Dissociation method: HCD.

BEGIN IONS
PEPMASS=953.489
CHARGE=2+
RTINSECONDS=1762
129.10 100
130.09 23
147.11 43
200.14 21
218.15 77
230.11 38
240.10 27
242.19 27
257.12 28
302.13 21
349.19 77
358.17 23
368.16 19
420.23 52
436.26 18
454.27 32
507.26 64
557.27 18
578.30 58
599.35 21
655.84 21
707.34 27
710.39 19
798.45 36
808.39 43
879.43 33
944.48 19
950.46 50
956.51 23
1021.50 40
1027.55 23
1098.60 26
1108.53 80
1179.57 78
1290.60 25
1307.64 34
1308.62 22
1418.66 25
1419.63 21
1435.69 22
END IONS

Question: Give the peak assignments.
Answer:
147.11,y1
218.15,y2
349.19,y3
420.23,y4
507.26,y5
578.30,y6
707.34,y7
808.39,y8
879.43,y9
950.46,y10
1021.50,y11
1108.53,y12
1179.57,y13
1307.64,y14
1435.69,y15
242.19,b2
599.35,b5
798.45,b7
956.51,b9
1027.55,b10
1098.60,b11
129.10,y1-H2O
130.09,y1-NH3
200.14,y2-H2O
1290.60,y14-NH3
1418.66,y15-NH3
454.27,b4-NH3
710.39,b6-NH3
655.84,b13-H2O 2+
944.48,p-H2O 2+
230.11,int(TQ)
257.12,int(QQ)
302.13,int(ATE)
358.17,int(TQQ)

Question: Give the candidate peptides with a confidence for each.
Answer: KLTQQQASAAATEASAMAK
Probability correct: 0.99

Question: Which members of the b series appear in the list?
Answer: b2, b5, b7, b9, b10 and b11.

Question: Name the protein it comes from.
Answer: F-box-like/WD repeat-containing protein TBL1Y (TBL1Y, Q9BQ87), residues 102 to 120.